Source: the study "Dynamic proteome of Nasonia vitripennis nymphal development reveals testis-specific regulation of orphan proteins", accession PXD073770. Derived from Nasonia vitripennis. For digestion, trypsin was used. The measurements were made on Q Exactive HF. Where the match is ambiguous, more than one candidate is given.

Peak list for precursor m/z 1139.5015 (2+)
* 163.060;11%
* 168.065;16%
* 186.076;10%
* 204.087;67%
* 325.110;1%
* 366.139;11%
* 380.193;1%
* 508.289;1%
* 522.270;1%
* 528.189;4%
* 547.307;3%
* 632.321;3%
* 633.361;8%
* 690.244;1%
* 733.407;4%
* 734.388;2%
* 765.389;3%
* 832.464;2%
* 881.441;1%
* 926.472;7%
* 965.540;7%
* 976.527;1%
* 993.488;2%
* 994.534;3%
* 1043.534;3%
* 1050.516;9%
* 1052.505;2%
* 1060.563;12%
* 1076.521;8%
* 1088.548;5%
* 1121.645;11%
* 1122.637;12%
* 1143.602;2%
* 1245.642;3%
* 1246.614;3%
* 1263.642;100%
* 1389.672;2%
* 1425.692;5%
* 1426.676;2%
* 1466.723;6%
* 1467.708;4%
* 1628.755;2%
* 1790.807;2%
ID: NN[Glycan:HexNAc2Hex5]VSVAESLK selected as M+1, probable, 90%
Modified residues: an N-glycan of composition HexNAc2Hex5 on N2
Monoisotopic mass: 2275.9789 Da
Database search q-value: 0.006
Ions assigned: 168.065: ox HexNAc-2H2O; 186.076: ox HexNAc-H2O; 204.087: ox HexNAc; 366.139: ox HexHexNAc; 528.189: ox Hex2HexNAc; 547.307: y5; 632.321: Y1^2; 733.407: y7; 832.464: y8; 1060.563: Y0; 1263.642: Y1; 1466.723: Y2; 1628.755: Y3; 1790.807: Y4